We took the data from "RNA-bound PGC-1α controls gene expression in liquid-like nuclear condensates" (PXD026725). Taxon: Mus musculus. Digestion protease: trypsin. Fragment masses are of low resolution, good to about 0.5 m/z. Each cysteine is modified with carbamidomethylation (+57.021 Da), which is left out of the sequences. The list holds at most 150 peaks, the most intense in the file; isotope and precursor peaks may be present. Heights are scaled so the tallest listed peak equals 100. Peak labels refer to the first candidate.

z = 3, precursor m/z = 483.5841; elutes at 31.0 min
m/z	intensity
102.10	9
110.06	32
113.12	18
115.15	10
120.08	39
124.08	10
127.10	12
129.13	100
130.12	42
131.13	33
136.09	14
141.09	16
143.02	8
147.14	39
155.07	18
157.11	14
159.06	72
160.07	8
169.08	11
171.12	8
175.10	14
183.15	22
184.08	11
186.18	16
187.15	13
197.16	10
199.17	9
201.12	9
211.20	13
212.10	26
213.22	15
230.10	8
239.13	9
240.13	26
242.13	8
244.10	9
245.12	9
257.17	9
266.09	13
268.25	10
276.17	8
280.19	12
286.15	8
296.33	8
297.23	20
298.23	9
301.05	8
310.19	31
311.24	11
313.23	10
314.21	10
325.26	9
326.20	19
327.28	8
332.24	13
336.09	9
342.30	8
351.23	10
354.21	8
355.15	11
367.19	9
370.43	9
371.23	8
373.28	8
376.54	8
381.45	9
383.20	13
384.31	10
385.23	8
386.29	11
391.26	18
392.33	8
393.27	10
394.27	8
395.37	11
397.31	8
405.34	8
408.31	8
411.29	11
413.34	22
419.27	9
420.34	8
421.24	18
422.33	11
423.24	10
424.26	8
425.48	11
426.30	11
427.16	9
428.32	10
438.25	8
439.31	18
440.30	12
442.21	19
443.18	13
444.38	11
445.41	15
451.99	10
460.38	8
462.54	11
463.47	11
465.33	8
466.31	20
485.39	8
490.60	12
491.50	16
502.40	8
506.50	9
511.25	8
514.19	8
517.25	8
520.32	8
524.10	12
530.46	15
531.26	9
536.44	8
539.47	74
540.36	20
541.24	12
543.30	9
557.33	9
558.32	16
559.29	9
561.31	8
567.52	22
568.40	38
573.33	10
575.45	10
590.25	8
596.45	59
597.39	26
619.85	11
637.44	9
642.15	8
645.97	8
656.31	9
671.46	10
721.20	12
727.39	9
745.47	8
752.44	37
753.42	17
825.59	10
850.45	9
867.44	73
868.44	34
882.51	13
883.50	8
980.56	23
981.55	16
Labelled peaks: 147.14 (y1 +K) | 310.19 (y2 +Y) | 439.31 (y3 +E) | 752.44 (y6 +GQK) | 867.44 (y7 +D) | 980.56 (y8 +L) | 539.47 (y9 2+ +P) | 596.45 (y11 2+ +GG) | 645.97 (y12 2+ +V) | 159.06 (b2 +AS) | 882.51 (b10) | 129.13 (y1-H2O) | 421.24 (y3-H2O) | 141.09 (b2-H2O) | 240.13 (b3-H2O) | 297.23 (b4-H2O) | 561.31 (b12-H2O 2+) | 136.09 (imm. Y) | 753.42 (y6 isotope) | 868.44 (y7 isotope) | 883.50 (b10 isotope) | 981.55 (y8 isotope)
Sequences that fit: {"ASVGGPLDGQKEYK": "99%"}
PTMs: none
Elemental formula: C63H101N17O22
Calculated monoisotopic mass: 1447.7307 Da
Mass error: -0.2 ppm
Explained intensity: 32%
Measured neutral mass: 1447.730 Da
Residues the ladder does not order: A1-S2, G9-Q10